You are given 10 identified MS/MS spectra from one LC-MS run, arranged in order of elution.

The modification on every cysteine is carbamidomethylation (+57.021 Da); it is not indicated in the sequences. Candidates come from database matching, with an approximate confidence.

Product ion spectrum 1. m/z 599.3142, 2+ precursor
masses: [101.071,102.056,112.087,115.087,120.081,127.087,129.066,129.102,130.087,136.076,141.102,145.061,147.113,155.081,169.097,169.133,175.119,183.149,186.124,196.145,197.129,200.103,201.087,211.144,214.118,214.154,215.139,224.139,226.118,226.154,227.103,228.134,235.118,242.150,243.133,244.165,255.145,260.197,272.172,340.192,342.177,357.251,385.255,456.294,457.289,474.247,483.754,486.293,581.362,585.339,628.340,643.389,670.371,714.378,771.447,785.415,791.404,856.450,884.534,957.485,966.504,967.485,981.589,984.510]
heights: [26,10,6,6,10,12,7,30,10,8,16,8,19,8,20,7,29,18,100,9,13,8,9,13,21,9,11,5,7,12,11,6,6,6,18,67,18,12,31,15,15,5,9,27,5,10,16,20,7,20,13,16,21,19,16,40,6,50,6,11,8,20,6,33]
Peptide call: NVQAAEEALPR
Confidence: confident, 99%
Chemical formula: C50H84N16O18; Bonds covered: 9 of 10; Organism: Homo sapiens; Residues whose order the peaks leave open: N1-V2
Fragment ions: 101.071 -> imm(Q) | 102.056 -> imm(E) | 112.087 -> imm(R-NH3) | 175.119 -> y1 | 183.149 -> int(LP-CO) | 186.124 -> a2 | 200.103 -> int(QA) | 201.087 -> int(AE) | 211.144 -> int(LP) | 214.118 -> b2 | 228.134 -> int(VQ) | 255.145 -> y2-NH3 | 272.172 -> y2 | 342.177 -> b3 | 385.255 -> y3 | 456.294 -> y4 | 483.754 -> y9-H2O^2+ | 585.339 -> y5 | 714.378 -> y6 | 785.415 -> y7 | 856.450 -> y8 | 966.504 -> y9-H2O | 967.485 -> y9-NH3 | 984.510 -> y9

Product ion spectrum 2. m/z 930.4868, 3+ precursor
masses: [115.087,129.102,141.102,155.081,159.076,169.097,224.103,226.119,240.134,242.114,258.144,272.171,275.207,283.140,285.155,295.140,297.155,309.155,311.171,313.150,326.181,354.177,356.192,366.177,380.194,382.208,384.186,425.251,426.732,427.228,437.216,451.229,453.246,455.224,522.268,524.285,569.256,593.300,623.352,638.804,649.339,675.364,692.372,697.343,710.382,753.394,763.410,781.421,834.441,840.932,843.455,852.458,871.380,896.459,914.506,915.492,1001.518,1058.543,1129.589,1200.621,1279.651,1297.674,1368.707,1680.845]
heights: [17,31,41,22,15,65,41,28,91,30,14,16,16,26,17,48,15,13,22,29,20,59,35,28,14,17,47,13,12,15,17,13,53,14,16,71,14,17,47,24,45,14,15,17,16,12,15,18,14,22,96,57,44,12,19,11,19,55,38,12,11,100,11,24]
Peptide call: ASVPAGGAVAVSAAPGSAAPAAGSAPAAAEEKK
Confidence: probable, 90%
Chemical formula: C119H197N35O42; Bonds covered: 14 of 32; Organism: Homo sapiens; Residues whose order the peaks leave open: A1-S2, P4-V9, V11-A14, P15-A18, S24-A25, P26-A27, A28-E31
Fragment ions: 129.102 -> y1-H2O | 159.076 -> b2 | 224.103 -> int(PGS-H2O) | 226.119 -> int(PAG) | 240.134 -> b3-H2O | 242.114 -> int(PGS) | 258.144 -> b3 | 275.207 -> y2 | 283.140 -> int(PAGG) | 285.155 -> int(GGAV) | 297.155 -> int(AAPG) | 311.171 -> int(AAPA) | 313.150 -> int(APGS) | 354.177 -> int(PAGGA) | 384.186 -> int(PGSAA) | 453.246 -> int(PAGGAV) | 455.224 -> int(PAAGSA) | 522.268 -> b7-H2O | 569.256 -> int(PAAAEE) | 593.300 -> b8-H2O | 649.339 -> y14^2+ | 675.364 -> y6 | 692.372 -> b9-H2O | 710.382 -> b9 | 763.410 -> b10-H2O | 781.421 -> b10 | 840.932 -> y19^2+ | 843.455 -> y8 | 1001.518 -> y10 | 1058.543 -> y11 | 1129.589 -> y12 | 1200.621 -> y13 | 1279.651 -> y14-H2O | 1297.674 -> y14 | 1368.707 -> y15 | 1680.845 -> y19

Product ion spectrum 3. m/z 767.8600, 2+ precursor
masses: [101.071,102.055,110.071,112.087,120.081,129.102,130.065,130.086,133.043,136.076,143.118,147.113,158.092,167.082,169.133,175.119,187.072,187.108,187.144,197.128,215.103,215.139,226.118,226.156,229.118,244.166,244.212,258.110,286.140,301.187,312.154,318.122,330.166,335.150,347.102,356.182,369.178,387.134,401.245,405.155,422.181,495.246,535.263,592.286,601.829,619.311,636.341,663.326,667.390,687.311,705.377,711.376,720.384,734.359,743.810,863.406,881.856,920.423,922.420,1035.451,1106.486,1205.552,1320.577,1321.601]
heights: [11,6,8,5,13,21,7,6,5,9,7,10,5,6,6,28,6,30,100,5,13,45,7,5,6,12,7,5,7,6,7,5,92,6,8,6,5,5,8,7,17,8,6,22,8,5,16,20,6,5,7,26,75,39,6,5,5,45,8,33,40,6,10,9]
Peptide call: TLDVADGEAAGLSCR
Confidence: confident, 99%
Chemical formula: C61H103N19O25S; Bonds covered: 13 of 14; Organism: Homo sapiens; Residues whose order the peaks leave open: T1-L2
Fragment ions: 102.055 -> imm(E) | 112.087 -> imm(R-NH3) | 133.043 -> imm(C(cam)) | 158.092 -> y1-NH3 | 175.119 -> y1 | 187.072 -> int(AD) | 187.108 -> int(DV-CO) | 187.144 -> a2 | 197.128 -> b2-H2O | 215.103 -> int(DV) | 215.139 -> b2 | 229.118 -> int(LD) | 258.110 -> int(GEA) | 286.140 -> int(DVA) | 312.154 -> b3-H2O | 318.122 -> y2-NH3 | 330.166 -> b3 | 335.150 -> y2 | 405.155 -> y3-NH3 | 422.181 -> y3 | 535.263 -> y4 | 592.286 -> y5 | 663.326 -> y6 | 734.359 -> y7 | 863.406 -> y8 | 920.423 -> y9 | 1035.451 -> y10 | 1106.486 -> y11 | 1205.552 -> y12 | 1320.577 -> y13

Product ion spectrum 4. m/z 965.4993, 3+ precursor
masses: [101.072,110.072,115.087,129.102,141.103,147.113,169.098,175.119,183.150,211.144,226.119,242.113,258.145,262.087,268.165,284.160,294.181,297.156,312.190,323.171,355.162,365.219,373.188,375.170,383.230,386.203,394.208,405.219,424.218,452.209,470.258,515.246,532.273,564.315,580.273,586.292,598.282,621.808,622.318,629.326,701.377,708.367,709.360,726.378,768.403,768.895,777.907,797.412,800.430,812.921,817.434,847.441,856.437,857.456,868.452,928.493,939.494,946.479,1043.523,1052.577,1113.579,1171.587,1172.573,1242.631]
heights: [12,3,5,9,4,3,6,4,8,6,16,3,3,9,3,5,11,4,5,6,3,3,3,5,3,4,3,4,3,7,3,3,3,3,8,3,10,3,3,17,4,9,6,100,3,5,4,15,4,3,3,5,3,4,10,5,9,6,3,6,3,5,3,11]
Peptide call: APQPAVHVQGQEPLTASMLAAAPPQEQK
Confidence: confident, 99%
Chemical formula: C126H204N36O40S; Bonds covered: 19 of 27; Organism: Homo sapiens; Residues whose order the peaks leave open: A1-P2, A5-V6, G10-Q11, P13-A16, Q25-Q27
Fragment ions: 101.072 -> imm(Q) | 110.072 -> imm(H) | 129.102 -> y1-H2O | 141.103 -> a2 | 147.113 -> y1 | 169.098 -> b2 | 183.150 -> int(PL-CO) | 211.144 -> int(PL) | 226.119 -> int(PQ) | 258.145 -> y2-NH3 | 268.165 -> int(PAV) | 294.181 -> int(PLT-H2O) | 297.156 -> b3 | 312.190 -> int(PLT) | 323.171 -> int(PQP) | 355.162 -> int(QEP) | 383.230 -> int(PLTA) | 386.203 -> y3-H2O | 394.208 -> b4 | 470.258 -> int(PLTAS) | 515.246 -> y4-NH3 | 532.273 -> y4 | 564.315 -> b6 | 580.273 -> int(PPQEQ) | 621.808 -> b12^2+ | 629.326 -> y5 | 701.377 -> b7 | 708.367 -> y6-H2O | 709.360 -> y6-NH3 | 726.378 -> y6 | 768.403 -> b15-H2O^2+ | 768.895 -> b15-NH3^2+ | 797.412 -> y7 | 800.430 -> b8 | 812.921 -> b16^2+ | 847.441 -> b17-H2O^2+ | 856.437 -> b17^2+ | 868.452 -> y8 | 928.493 -> b9 | 939.494 -> y9 | 946.479 -> y18-H2O^2+ | 1052.577 -> y10 | 1113.579 -> b11 | 1242.631 -> b12

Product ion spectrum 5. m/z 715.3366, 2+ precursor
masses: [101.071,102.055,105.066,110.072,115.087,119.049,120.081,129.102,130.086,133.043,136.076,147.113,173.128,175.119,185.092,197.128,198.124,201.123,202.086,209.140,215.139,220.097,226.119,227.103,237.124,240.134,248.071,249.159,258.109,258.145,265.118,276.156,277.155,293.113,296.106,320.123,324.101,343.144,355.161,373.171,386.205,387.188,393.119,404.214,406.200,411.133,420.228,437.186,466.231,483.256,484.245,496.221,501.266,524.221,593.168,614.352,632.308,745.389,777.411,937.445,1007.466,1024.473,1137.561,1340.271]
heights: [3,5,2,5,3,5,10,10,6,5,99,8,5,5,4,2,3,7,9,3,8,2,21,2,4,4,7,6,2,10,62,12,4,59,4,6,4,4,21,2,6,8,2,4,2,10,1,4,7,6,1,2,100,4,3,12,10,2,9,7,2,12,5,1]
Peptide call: YELSCYLPQEK
Confidence: confident, 99%
Chemical formula: C64H96N14O21S; Bonds covered: 9 of 10; Organism: Homo sapiens; Residues whose order the peaks leave open: Y1-E2
Fragment ions: 101.071 -> imm(Q) | 102.055 -> imm(E) | 129.102 -> y1-H2O | 130.086 -> y1-NH3 | 133.043 -> imm(C(cam)) | 136.076 -> imm(Y) | 147.113 -> y1 | 173.128 -> int(LS-CO) | 198.124 -> int(PQ-CO) | 201.123 -> int(LS) | 226.119 -> int(PQ) | 248.071 -> int(SC) | 249.159 -> int(YL-CO) | 258.109 -> int(QE) | 258.145 -> y2-H2O | 265.118 -> a2 | 276.156 -> y2 | 277.155 -> int(YL) | 293.113 -> b2 | 296.106 -> int(CY-CO) | 324.101 -> int(CY) | 355.161 -> int(PQE) | 386.205 -> y3-H2O | 387.188 -> y3-NH3 | 404.214 -> y3 | 406.200 -> b3 | 411.133 -> int(SCY) | 437.186 -> int(CYL) | 483.256 -> y4-H2O | 484.245 -> y4-NH3 | 501.266 -> y4 | 524.221 -> int(LSCY) | 614.352 -> y5 | 777.411 -> y6 | 937.445 -> y7 | 1024.473 -> y8 | 1137.561 -> y9

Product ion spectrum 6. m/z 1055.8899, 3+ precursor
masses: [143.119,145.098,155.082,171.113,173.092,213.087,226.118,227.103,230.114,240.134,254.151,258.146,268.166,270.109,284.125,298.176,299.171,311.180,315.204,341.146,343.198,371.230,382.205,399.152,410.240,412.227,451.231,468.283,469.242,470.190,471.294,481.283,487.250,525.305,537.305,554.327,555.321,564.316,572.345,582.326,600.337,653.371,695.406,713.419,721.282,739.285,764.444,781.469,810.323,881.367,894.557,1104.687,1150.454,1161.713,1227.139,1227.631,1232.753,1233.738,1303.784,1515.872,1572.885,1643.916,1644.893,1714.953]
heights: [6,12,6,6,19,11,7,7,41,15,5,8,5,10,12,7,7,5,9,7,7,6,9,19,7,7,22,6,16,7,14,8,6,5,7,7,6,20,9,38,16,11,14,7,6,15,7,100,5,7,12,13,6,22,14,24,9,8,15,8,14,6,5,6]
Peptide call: TAGLGSLIPEGDAGPDAAGPDAAGPLLPGRPQVK
Confidence: confident, 99%
Chemical formula: C138H225N39O46; Bonds covered: 17 of 33; Organism: Homo sapiens; Residues whose order the peaks leave open: T1-A2, G5-S6, P9-D16, P20-D21, P25-L26, P28-R30, P31-K34
Fragment ions: 143.119 -> int(GL-CO) | 145.098 -> a2 | 155.082 -> b2-H2O | 171.113 -> int(GL) | 173.092 -> b2 | 213.087 -> int(PD) | 226.118 -> int(PQ) | 227.103 -> int(PE) | 230.114 -> b3 | 240.134 -> int(LGS-H2O) | 258.146 -> int(LGS) | 268.166 -> int(GPL) | 270.109 -> int(GPD) | 284.125 -> int(PEG) | 299.171 -> int(AGLG) | 315.204 -> a4 | 341.146 -> int(DAGP) | 343.198 -> b4 | 371.230 -> int(LGSL) | 382.205 -> b5-H2O | 399.152 -> int(PEGD) | 469.242 -> b6-H2O | 470.190 -> int(PEGDA) | 471.294 -> y4 | 487.250 -> b6 | 572.345 -> a7 | 582.326 -> b7-H2O | 600.337 -> b7 | 695.406 -> b8-H2O | 713.419 -> b8 | 764.444 -> y7-NH3 | 781.469 -> y7 | 894.557 -> y8 | 1104.687 -> y10 | 1161.713 -> y11 | 1227.139 -> y26^2+ | 1227.631 -> y26^2+ 13C | 1232.753 -> y12 | 1303.784 -> y13 | 1515.872 -> y15 | 1572.885 -> y16 | 1643.916 -> y17 | 1714.953 -> y18

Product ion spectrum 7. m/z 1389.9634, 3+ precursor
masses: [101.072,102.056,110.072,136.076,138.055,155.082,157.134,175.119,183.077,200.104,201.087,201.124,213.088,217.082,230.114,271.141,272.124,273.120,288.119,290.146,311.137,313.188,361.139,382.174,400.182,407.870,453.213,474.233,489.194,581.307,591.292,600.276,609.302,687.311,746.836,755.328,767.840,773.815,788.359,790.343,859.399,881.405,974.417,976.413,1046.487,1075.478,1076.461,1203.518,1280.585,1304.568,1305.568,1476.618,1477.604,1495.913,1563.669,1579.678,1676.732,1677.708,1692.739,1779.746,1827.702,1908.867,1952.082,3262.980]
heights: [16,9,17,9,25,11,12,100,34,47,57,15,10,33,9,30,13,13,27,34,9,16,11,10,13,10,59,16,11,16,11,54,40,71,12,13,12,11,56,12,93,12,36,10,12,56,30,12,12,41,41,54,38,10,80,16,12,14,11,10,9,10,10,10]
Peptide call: ELQTHPELDTDGDGALSEAEAQALLSGDTQTDATSFYDR
Confidence: probable, 90%
Chemical formula: C174H267N47O72; Bonds covered: 18 of 38; Organism: Homo sapiens; Residues whose order the peaks leave open: E1-H5, P6-A15, S17-E18, A19-L24, G27-D28
Fragment ions: 101.072 -> imm(Q) | 102.056 -> a1 | 110.072 -> imm(H) | 136.076 -> imm(Y) | 175.119 -> y1 | 183.077 -> int(EA-H2O) | 200.104 -> int(AQ) | 201.087 -> int(EA) | 201.124 -> int(LS) | 217.082 -> int(DT) | 230.114 -> int(QT) | 271.141 -> int(AQA) | 272.124 -> int(AEA) | 273.120 -> y2-NH3 | 288.119 -> int(SEA) | 290.146 -> y2 | 311.137 -> int(FY) | 313.188 -> int(QAL) | 400.182 -> int(AEAQ) | 453.213 -> y3 | 581.307 -> a5 | 591.292 -> b5-H2O | 600.276 -> y4 | 609.302 -> b5 | 687.311 -> y5 | 773.815 -> y14-NH3^2+ | 788.359 -> y6 | 790.343 -> b15^2+ | 859.399 -> y7 | 881.405 -> b17-H2O^2+ | 974.417 -> y8 | 1046.487 -> b9-NH3 | 1075.478 -> y9 | 1203.518 -> y10 | 1304.568 -> y11 | 1305.568 -> y11 13C | 1476.618 -> y13 | 1563.669 -> y14 | 1579.678 -> b15 | 1676.732 -> y15 | 1692.739 -> b16 | 1908.867 -> b18

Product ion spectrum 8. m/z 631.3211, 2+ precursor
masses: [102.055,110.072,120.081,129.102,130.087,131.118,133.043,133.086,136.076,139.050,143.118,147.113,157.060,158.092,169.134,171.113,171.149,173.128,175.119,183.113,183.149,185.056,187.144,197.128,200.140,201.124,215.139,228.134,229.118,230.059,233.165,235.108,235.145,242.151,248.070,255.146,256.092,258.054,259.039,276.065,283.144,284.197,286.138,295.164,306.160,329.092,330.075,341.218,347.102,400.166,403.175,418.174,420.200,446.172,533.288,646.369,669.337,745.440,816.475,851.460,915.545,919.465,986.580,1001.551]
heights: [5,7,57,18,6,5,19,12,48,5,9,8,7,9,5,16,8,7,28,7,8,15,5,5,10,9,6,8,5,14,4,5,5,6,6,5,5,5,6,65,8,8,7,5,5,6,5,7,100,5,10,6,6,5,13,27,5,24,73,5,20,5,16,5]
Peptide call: CDAVAVLLNMR
Confidence: confident, 99%
Chemical formula: C52H92N16O16S2; Bonds covered: 9 of 10; Organism: Homo sapiens; Residues whose order the peaks leave open: C1-D2
Fragment ions: 133.043 -> a1 | 143.118 -> int(AV-CO) | 158.092 -> y1-NH3 | 171.113 -> int(AV) | 175.119 -> y1 | 200.140 -> int(LN-CO) | 228.134 -> int(LN) | 242.151 -> int(AVA) | 248.070 -> a2 | 258.054 -> b2-H2O | 276.065 -> b2 | 284.197 -> int(AVL) | 286.138 -> int(DAV) | 306.160 -> y2 | 329.092 -> b3-H2O | 341.218 -> int(LLN) | 347.102 -> b3 | 403.175 -> y3-NH3 | 418.174 -> a4 | 420.200 -> y3 | 446.172 -> b4 | 533.288 -> y4 | 646.369 -> y5 | 745.440 -> y6 | 816.475 -> y7 | 915.545 -> y8 | 986.580 -> y9

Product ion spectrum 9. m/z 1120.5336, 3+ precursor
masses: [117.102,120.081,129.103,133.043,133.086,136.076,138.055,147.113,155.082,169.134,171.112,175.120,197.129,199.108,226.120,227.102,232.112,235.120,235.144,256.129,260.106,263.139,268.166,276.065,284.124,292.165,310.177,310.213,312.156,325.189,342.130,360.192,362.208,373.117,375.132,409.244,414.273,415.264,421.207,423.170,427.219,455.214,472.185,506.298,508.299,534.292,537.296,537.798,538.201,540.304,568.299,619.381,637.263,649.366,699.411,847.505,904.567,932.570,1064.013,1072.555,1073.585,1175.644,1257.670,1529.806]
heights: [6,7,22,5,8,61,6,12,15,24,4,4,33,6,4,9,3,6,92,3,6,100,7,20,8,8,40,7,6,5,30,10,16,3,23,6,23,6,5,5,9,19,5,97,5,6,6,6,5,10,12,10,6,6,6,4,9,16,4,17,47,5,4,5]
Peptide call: VYVCDPVLGDKWDGEGSM(ox)YVPEDLLPVYK
Confidence: probable, 90%
Chemical formula: C153H227N33O48S2; Bonds covered: 9 of 28; Organism: Homo sapiens; Residues whose order the peaks leave open: V1-Y2, C4-D5, P6-V20, P21-L24
Fragment ions: 129.103 -> y1-H2O | 133.043 -> imm(C(cam)) | 136.076 -> imm(Y) | 147.113 -> y1 | 169.134 -> int(PV-CO) | 171.112 -> int(LG) | 197.129 -> int(PV) | 199.108 -> int(PE-CO) | 227.102 -> int(PE) | 232.112 -> int(VC-CO) | 235.144 -> a2 | 260.106 -> int(VC) | 263.139 -> b2 | 276.065 -> int(CD) | 292.165 -> y2-H2O | 310.177 -> y2 | 310.213 -> int(PVL) | 312.156 -> int(DPV) | 342.130 -> int(PED) | 360.192 -> int(YVP) | 362.208 -> b3 | 373.117 -> int(CDP) | 375.132 -> int(VCD) | 409.244 -> y3 | 423.170 -> int(YVC) | 455.214 -> int(PEDL) | 472.185 -> int(VCDP) | 506.298 -> y4 | 537.296 -> y9^2+ | 537.798 -> y9^2+ 13C | 568.299 -> int(PEDLL) | 619.381 -> y5 | 637.263 -> b5 | 1073.585 -> y9

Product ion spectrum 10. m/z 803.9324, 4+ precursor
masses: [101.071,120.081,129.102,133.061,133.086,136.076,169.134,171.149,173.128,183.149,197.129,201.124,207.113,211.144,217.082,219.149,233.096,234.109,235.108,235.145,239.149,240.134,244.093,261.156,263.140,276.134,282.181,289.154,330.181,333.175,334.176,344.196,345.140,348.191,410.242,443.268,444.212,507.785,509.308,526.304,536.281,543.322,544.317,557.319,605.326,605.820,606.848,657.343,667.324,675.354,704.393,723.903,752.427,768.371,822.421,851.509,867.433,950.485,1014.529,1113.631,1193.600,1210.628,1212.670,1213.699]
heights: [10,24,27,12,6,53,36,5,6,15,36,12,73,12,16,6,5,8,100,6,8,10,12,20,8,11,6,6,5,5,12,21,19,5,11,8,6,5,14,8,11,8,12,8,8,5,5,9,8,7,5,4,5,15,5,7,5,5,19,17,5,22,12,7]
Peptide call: AYVPIAQVKDVYVVTDQIPVFVTMFQKN
Confidence: probable, 90%
Chemical formula: C151H234N34O41S; Bonds covered: 11 of 27; Organism: Homo sapiens; Residues whose order the peaks leave open: A1-Y2, P4-I5, A6-V13, V14-I18, P19-F21, F25-Q26
Fragment ions: 101.071 -> imm(Q) | 120.081 -> imm(F) | 133.061 -> y1 | 136.076 -> imm(Y) | 169.134 -> int(VP-CO) | 173.128 -> int(VT-CO) | 183.149 -> int(PI-CO) | 197.129 -> int(VP) | 201.124 -> int(VT) | 207.113 -> a2 | 211.144 -> int(PI) | 217.082 -> int(TD) | 233.096 -> int(TM) | 235.108 -> b2 | 235.145 -> int(YV-CO) | 244.093 -> int(DQ) | 261.156 -> y2 | 263.140 -> int(YV) | 276.134 -> int(FQ) | 282.181 -> int(PIA) | 330.181 -> int(FVT-H2O) | 334.176 -> b3 | 344.196 -> int(PVF) | 345.140 -> int(TDQ) | 348.191 -> int(FVT) | 410.242 -> int(PIAQ) | 443.268 -> int(PVFV) | 444.212 -> int(VTDQ) | 509.308 -> int(PIAQV) | 526.304 -> b5-H2O | 536.281 -> y4 | 544.317 -> b5 | 605.820 -> y10^2+ | 667.324 -> y5 | 675.354 -> int(PVFVTM) | 723.903 -> b13^2+ | 768.371 -> y6 | 867.433 -> y7 | 1193.600 -> y10-NH3 | 1210.628 -> y10

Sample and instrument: Origin (species): Homo sapiens. The study characterises protein phosphorylation changes in human primary macrophages infected with influenza A virus (H3N2 Udorn) for 6 hours, compared with uninfected cells. Digested lysates were fractionated by strong cation exchange, and the fractions were phosphopeptide-enriched and analysed by LC-MS/MS. Fragmentation | HCD.